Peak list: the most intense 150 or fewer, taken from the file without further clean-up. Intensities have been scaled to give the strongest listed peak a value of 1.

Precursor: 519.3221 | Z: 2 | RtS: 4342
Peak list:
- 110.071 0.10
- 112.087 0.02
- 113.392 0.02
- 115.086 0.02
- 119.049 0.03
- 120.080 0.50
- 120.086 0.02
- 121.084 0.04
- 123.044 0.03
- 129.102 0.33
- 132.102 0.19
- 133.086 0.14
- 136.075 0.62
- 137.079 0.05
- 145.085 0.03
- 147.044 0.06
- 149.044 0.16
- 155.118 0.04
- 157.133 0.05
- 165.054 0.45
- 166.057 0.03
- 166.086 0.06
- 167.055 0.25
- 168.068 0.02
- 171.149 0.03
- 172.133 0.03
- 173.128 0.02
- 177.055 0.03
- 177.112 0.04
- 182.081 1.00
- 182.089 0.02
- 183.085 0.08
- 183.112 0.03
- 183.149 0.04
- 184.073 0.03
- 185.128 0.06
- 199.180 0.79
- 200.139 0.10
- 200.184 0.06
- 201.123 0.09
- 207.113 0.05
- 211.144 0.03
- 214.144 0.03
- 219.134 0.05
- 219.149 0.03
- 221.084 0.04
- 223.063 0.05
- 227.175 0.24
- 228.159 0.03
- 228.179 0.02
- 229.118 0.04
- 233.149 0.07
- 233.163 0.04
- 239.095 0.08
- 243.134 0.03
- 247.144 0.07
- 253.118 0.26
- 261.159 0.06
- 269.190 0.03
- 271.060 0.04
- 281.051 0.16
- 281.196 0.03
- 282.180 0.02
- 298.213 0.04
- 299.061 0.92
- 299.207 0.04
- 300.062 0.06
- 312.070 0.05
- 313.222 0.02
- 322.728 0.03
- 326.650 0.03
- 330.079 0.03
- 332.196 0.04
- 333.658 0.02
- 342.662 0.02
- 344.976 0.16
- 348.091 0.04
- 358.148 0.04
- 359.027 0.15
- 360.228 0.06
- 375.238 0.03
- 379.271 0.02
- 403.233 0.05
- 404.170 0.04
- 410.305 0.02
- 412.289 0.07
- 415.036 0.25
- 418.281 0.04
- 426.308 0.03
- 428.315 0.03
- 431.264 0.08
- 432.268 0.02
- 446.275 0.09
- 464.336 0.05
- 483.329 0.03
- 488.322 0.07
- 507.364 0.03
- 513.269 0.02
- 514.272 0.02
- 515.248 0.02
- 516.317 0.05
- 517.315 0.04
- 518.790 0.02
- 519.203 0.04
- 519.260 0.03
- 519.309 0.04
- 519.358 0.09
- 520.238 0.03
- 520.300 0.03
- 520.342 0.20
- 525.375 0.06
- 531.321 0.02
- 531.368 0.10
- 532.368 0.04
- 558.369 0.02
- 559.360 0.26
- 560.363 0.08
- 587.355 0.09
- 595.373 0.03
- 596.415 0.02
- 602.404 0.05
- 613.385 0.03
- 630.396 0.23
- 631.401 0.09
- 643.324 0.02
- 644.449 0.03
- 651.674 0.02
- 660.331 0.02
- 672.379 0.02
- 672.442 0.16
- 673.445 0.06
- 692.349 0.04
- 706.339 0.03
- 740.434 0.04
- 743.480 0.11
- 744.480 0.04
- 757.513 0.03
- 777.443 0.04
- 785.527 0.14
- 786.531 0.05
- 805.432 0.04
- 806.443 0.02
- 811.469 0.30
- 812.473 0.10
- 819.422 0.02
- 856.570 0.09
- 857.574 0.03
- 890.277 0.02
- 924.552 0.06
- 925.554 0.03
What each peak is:
y1	182.081
a2	199.180
Imm-Y	136.075
Imm-F	120.080
y7	811.469
y2	253.118
b2	227.175
b6	672.442
b7	785.527
y7 isotope	812.473
b8	856.570
internal AKVF	446.275
internal VFLA	431.264
y1 isotope	183.085
internal IAKV	412.289
internal KVFL	488.322
b5	525.375
b6 isotope	673.445
y8	924.552
a2 isotope	200.184
internal VFL	360.228
Imm-Y isotope	137.079
b7 isotope	786.531
b3	298.213
Imm-F isotope	121.084
y6	740.434
internal AKV	299.207
internal FLA	332.196
b8 isotope	857.574
a6	644.449
internal KVF	375.238
b5-H2O	507.364
y8 isotope	925.554
b4	426.308
internal VFLA isotope	432.268
b2 isotope	228.179
internal IAK	313.222
y4	513.269
Plausible peptides:
1) IIAKVFLAY (99%)
Precursor error: -2.4 ppm | Intensity explained: 41% | Bonds covered: 8 of 8 | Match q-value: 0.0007 | Protein match: Serine/threonine-protein kinase ATR (ATR, Q13535) | Protein's organism: Homo sapiens | Order not fixed by the main ion series: none

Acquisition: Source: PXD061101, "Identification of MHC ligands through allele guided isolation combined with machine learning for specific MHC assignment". The sample was sourced from Homo sapiens. Sample details: strain: LP-1; material: cell line MHC class I immunopeptides; extract: 50% acetonitrile C18 elution. The peptides went into the measurement without being digested by a protease. Spectra from Q Exactive, fragmentation method HCD.